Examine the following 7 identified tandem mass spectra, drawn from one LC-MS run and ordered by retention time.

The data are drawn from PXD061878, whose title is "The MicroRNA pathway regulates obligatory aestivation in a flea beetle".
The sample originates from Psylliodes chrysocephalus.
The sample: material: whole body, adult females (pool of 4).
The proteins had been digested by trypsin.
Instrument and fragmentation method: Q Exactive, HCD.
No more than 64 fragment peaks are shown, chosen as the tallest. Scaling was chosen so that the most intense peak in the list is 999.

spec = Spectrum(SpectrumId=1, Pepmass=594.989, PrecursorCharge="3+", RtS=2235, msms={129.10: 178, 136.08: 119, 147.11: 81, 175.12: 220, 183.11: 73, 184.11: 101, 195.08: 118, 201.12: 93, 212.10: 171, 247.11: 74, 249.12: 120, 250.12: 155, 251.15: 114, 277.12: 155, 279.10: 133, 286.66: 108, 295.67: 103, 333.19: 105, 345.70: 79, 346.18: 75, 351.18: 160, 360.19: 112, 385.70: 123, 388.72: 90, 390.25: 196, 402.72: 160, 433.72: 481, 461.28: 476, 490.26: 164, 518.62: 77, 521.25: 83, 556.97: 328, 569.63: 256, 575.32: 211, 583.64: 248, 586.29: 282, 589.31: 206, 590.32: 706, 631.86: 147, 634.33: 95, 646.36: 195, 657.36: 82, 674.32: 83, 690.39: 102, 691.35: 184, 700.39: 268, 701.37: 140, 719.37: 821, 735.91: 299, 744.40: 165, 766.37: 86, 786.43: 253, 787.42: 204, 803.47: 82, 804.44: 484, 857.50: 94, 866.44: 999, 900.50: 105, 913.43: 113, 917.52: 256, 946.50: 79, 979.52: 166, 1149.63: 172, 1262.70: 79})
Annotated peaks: y1+ at 175.12, y3+ at 390.25, y4+ at 461.28, y5+ at 590.32, y5++ at 295.67, y6+ at 719.37, y6++ at 360.19, y7+ at 866.44, y7++ at 433.72, y8+ at 979.52, y8++ at 490.26, y10+ at 1149.63, y10++ at 575.32, y11+ at 1262.70, y11++ at 631.86, y12++ at 700.39, y13++ at 735.91, y14++ at 786.43, y15+++ at 556.97, b2+ at 212.10, b5+ at 521.25, b6+ at 634.33, b7+ at 691.35, b7++ at 346.18, b8+ at 804.44, b8++ at 402.72, b9+ at 917.52, y5-H2O++ at 286.66, y6-H2O++ at 351.18, b2-NH3+ at 195.08, b7-NH3+ at 674.32, b8-NH3+ at 787.42, b9-NH3+ at 900.50, a2+ at 184.11, precursor-NH3+++ at 589.31, int FE-CO at 249.12, int HL at 251.15, int FE at 277.12
Proposed peptide: NPTAHLGLIFEEASKR - confident, 99%

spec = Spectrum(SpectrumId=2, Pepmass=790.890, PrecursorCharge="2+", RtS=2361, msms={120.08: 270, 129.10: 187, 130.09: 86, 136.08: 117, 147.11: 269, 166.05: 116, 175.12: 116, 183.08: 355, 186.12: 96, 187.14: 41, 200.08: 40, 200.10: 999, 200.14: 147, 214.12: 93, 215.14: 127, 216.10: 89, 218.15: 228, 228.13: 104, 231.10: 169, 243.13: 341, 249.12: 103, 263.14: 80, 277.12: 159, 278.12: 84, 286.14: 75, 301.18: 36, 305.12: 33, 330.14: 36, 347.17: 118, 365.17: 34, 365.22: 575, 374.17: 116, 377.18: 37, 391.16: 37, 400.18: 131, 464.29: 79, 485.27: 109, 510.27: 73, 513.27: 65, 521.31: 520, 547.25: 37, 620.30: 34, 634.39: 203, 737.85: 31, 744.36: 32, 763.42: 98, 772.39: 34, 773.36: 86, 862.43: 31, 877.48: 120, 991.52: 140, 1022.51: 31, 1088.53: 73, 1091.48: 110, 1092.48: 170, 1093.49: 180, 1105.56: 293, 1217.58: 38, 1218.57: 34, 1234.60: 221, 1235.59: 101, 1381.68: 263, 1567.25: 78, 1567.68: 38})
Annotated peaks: y1+ at 147.11, y2+ at 218.15, y3+ at 365.22, y4+ at 464.29, y5+ at 521.31, y6+ at 634.39, y8+ at 877.48, y9+ at 991.52, y10+ at 1105.56, y11+ at 1234.60, y12+ at 1381.68, b2+ at 200.10, b3+ at 347.17, y1-H2O+ at 129.10, y1-NH3+ at 130.09, y11-NH3+ at 1217.58, b2-NH3+ at 183.08, b3-NH3+ at 330.14, int EI-CO at 215.14, int EI at 243.13, int FE-CO at 249.12, int FE at 277.12, int FEN at 391.16, imm. F at 120.08
Proposed peptide: AQFENNNEIGVFAK - confident, 99%

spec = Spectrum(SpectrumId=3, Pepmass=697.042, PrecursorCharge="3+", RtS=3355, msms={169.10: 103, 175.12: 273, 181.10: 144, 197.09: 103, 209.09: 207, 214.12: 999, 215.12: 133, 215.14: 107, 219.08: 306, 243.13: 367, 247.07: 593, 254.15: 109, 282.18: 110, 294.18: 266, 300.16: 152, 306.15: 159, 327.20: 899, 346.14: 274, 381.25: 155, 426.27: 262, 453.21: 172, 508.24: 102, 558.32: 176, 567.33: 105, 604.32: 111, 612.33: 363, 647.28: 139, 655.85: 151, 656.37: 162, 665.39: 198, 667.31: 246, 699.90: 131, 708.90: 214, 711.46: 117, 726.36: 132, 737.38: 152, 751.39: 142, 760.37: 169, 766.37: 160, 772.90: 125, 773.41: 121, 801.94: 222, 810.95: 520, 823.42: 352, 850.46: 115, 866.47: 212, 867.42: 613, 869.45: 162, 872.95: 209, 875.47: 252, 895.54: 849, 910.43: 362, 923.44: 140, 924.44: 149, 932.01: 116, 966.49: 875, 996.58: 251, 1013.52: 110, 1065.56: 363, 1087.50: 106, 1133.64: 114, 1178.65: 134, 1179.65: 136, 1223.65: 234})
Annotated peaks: y1+ at 175.12, y6+ at 711.46, y8+ at 895.54, y9+ at 996.58, y10+ at 1133.64, y10++ at 567.33, y12++ at 665.39, y13++ at 708.90, y15++ at 810.95, y16++ at 875.47, y17++ at 932.01, y10-H2O++ at 558.32, y13-H2O++ at 699.90, y15-H2O++ at 801.94, y16-H2O++ at 866.47, b2-H2O+ at 209.09, b5-H2O+ at 508.24, int LEG at 300.16, int VNI at 327.20
Proposed peptide: EPLEGFSPVHTPSPVNIIR - confident, 99%

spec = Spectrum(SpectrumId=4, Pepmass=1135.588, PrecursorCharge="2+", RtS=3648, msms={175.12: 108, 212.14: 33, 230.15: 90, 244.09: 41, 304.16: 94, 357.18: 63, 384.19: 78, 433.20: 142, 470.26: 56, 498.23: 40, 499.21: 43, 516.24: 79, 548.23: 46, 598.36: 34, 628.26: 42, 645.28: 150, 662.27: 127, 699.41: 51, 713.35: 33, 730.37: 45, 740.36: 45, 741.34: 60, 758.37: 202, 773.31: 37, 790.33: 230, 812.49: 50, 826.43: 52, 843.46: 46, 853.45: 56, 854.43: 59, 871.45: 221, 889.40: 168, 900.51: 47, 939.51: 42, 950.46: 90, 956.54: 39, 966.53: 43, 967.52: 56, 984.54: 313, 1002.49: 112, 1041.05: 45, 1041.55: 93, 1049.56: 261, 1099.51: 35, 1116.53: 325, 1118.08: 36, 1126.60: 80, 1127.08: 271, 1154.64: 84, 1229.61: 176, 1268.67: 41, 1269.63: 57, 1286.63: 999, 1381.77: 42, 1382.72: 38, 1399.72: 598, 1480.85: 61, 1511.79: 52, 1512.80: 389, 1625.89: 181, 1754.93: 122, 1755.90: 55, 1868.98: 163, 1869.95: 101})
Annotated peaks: y1+ at 175.12, y2+ at 304.16, y3+ at 433.20, y4+ at 548.23, y5+ at 662.27, y6+ at 790.33, y7+ at 889.40, y8+ at 1002.49, y9+ at 1116.53, y10+ at 1229.61, y11+ at 1286.63, y12+ at 1399.72, y13+ at 1512.80, y14+ at 1625.89, y15+ at 1754.93, y16+ at 1868.98, y18++ at 1049.56, b5+ at 516.24, b6+ at 645.28, b7+ at 758.37, b8+ at 871.45, b9+ at 984.54, b10+ at 1041.55, b11+ at 1154.64, b12+ at 1268.67, b13+ at 1381.77, b14+ at 1480.85, y6-NH3+ at 773.31, y18-NH3++ at 1041.05, b4-H2O+ at 384.19, b5-H2O+ at 498.23, b5-NH3+ at 499.21, b6-NH3+ at 628.26, b7-H2O+ at 740.36, b7-NH3+ at 741.34, b8-NH3+ at 854.43, b9-H2O+ at 966.53, b9-NH3+ at 967.52, a7+ at 730.37, a8+ at 843.46, a9+ at 956.54, precursor-NH3++ at 1127.08, int TK-H2O at 212.14, int TK at 230.15, int NE at 244.09, int NEL at 357.18, int NELL at 470.26
Proposed peptide: GDTKNELLLGLNLVQNDEER - confident, 99%

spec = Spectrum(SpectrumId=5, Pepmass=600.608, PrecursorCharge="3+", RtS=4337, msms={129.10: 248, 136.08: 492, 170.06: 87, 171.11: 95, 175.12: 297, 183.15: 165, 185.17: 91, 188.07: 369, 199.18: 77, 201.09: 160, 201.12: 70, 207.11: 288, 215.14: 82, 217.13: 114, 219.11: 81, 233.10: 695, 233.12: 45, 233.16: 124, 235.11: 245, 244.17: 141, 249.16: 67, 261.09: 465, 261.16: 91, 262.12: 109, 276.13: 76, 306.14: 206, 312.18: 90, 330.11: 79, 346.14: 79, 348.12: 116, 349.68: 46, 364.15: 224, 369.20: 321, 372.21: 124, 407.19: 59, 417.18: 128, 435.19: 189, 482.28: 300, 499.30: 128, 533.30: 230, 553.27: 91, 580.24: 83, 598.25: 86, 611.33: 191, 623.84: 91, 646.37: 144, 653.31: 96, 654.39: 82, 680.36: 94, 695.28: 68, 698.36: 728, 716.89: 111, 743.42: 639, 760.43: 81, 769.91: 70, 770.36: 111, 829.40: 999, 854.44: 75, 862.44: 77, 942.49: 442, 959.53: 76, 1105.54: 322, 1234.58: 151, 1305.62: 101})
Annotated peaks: y1+ at 175.12, y2+ at 312.18, y3+ at 369.20, y4+ at 482.28, y5+ at 611.33, y6+ at 698.36, y6++ at 349.68, y7+ at 829.40, y8+ at 942.49, y9+ at 1105.54, y9++ at 553.27, y10+ at 1234.58, y11+ at 1305.62, y11++ at 653.31, y13++ at 770.36, b2+ at 261.09, b3+ at 348.12, b6+ at 695.28, b3-H2O+ at 330.11, a2+ at 233.10, int IG at 171.11, int AE at 201.09, int SF-CO at 207.11, int FA at 219.11, int SF at 235.11, int SFA at 306.14, int ESF-H2O at 346.14, int ESF at 364.15, int ESFA at 435.19, imm. Y at 136.08
Proposed peptide: MESFAEYIMSEIGHR - confident, 99%

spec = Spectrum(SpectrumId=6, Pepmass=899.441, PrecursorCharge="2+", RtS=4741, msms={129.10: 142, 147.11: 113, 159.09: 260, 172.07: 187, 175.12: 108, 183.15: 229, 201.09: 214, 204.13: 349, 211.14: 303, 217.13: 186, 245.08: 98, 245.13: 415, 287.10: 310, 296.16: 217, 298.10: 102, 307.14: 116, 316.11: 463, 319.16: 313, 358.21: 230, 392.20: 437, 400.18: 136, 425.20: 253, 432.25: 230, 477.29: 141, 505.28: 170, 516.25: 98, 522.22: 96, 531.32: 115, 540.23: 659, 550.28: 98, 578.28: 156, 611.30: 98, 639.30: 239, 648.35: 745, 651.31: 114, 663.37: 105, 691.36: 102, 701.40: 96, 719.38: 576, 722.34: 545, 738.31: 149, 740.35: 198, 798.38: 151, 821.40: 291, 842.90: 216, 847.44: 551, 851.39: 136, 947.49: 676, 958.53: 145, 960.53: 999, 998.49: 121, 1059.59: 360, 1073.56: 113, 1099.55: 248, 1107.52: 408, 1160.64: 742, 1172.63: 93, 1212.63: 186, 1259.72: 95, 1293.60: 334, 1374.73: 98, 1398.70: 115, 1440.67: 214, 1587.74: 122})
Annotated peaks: y1+ at 147.11, y2+ at 307.14, y6+ at 651.31, y7+ at 798.38, y9+ at 998.49, y10+ at 1099.55, y10++ at 550.28, y11+ at 1212.63, y12+ at 1398.70, b2+ at 172.07, b3+ at 287.10, b4+ at 400.18, y1-H2O+ at 129.10, imm. W at 159.09
Proposed peptide: NGDLWLTSIFGSTVC(cam)K - fairly confident, 90%

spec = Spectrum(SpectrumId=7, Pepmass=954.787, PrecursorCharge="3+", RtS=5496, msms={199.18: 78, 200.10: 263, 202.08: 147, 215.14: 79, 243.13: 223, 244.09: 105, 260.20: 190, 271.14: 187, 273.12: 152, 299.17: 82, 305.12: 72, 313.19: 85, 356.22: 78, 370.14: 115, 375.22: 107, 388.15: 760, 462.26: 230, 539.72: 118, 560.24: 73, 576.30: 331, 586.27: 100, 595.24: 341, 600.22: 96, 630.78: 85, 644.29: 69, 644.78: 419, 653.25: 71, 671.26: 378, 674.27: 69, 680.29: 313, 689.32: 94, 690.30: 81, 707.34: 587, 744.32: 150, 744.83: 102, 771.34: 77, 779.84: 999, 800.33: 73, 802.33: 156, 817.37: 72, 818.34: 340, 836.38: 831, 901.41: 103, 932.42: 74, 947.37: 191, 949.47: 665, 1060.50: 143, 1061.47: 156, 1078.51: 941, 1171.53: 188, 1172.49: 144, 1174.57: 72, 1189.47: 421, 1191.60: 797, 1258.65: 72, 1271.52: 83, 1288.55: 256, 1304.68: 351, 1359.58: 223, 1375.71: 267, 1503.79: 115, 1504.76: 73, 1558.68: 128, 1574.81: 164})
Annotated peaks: y2+ at 260.20, y3+ at 375.22, y4+ at 462.26, y5+ at 576.30, y6+ at 707.34, y7+ at 836.38, y8+ at 949.47, y9+ at 1078.51, y10+ at 1191.60, y11+ at 1304.68, y12+ at 1375.71, y14+ at 1574.81, b3+ at 202.08, b4+ at 273.12, b5+ at 388.15, b7+ at 600.22, b8+ at 671.26, b9+ at 818.34, b10+ at 947.37, b12+ at 1189.47, b13+ at 1288.55, b14+ at 1359.58, b16+ at 1558.68, y6-H2O+ at 689.32, y9-H2O+ at 1060.50, y10-NH3+ at 1174.57, b5-H2O+ at 370.14, b8-H2O+ at 653.25, b9-H2O+ at 800.33, b13-NH3+ at 1271.52, int AQ at 200.10, int LE-CO at 215.14, int LE at 243.13, int EN at 244.09, int AQA at 271.14, int QVA at 299.17, int QAL at 313.19, int PDAFE at 560.24, int PDAFEN at 674.27
Proposed peptide: SGGADPDAFENQVAQALLELEMNSDLK - confident, 99%